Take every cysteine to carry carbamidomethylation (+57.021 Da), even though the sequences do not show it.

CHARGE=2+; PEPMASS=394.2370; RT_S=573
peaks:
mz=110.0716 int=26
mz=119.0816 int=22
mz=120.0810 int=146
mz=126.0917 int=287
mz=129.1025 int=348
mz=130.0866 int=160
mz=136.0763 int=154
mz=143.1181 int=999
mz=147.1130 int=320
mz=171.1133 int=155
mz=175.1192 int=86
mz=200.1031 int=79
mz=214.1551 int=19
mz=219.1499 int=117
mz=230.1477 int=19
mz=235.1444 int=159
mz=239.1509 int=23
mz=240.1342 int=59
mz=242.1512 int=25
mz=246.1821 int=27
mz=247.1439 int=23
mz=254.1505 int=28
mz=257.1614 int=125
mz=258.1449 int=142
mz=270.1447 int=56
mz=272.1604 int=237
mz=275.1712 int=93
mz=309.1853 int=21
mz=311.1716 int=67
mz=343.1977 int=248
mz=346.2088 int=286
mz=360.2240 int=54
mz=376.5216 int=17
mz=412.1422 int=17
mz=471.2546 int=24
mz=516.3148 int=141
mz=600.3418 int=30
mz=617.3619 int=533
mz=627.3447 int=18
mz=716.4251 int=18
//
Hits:
1. GLTALGQK, 95%
Modified residues: none | Chemical formula: C34H62N10O11 | Calculated mass: 786.4600 Da | Precursor error: -0.6 ppm | Matched intensity: 67% | Cleavages seen: 5 of 7 | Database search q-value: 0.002 | Precursor neutral mass: 786.459 Da
Ions assigned: y(1)-H2O 129.1025, y(1)-NH3 130.0866, a(2) 143.1181, y(1) 147.1130, b(2) 171.1133, internal ALG 242.1512, b(3)-H2O 254.1505, y(2)-H2O 257.1614, y(2)-NH3 258.1449, b(3) 272.1604, y(2) 275.1712, y(6) 2+ 309.1853, b(4) 343.1977, y(5) 516.3148, y(6)-NH3 600.3418, y(6) 617.3619

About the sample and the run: Enzyme: trypsin. Spectra were recorded on Q Exactive HF using HCD fragmentation.